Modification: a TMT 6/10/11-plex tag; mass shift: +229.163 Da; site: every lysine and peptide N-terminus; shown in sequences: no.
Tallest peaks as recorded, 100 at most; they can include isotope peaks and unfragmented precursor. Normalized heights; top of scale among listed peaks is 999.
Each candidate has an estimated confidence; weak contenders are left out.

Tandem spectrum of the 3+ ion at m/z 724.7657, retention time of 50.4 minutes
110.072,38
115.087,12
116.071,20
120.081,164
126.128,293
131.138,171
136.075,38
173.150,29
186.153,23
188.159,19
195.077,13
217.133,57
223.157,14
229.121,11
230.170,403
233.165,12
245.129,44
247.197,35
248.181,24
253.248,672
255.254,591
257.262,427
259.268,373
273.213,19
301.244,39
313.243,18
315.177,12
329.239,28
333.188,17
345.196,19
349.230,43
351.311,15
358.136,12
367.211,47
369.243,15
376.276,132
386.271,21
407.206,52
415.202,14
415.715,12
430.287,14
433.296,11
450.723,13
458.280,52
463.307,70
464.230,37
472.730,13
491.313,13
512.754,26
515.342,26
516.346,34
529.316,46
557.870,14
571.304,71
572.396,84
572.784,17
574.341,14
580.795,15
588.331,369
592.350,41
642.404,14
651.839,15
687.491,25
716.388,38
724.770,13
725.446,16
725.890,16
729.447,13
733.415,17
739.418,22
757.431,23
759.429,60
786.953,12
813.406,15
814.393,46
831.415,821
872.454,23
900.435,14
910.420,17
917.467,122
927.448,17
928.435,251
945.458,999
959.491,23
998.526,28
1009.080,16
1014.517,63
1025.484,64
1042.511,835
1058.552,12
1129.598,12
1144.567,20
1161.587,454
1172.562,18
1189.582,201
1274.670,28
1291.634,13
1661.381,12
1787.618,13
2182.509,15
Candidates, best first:
1) VEALDDSVANKPVK (strong, 90%)
Modified residues: only the fixed ones
Formula: C88[13C]12H169N20[15N]3O29
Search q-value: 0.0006
Residues whose order the peaks leave open: N10-K11, P12-V13
Ions assigned:
reporter ion 126.13
reporter ion 131.14
intact tag 230.17
a1 301.24
b1 329.24
y1 376.28
a2 430.29
b2 458.28
b3 529.32
y6^2 557.87
y3 572.40
b4 642.40
parent^3 724.77
b5-H2O 739.42
b5 757.43
b6 872.45
b7 959.49
b8 1058.55
b9 1129.60

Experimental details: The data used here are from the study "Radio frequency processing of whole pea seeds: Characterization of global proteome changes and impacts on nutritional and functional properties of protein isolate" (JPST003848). Derived from Lathyrus oleraceus subsp. oleraceus. Sample conditions: material: seed protein isolate. Protease used: trypsin. Instrument of acquisition: Q Exactive.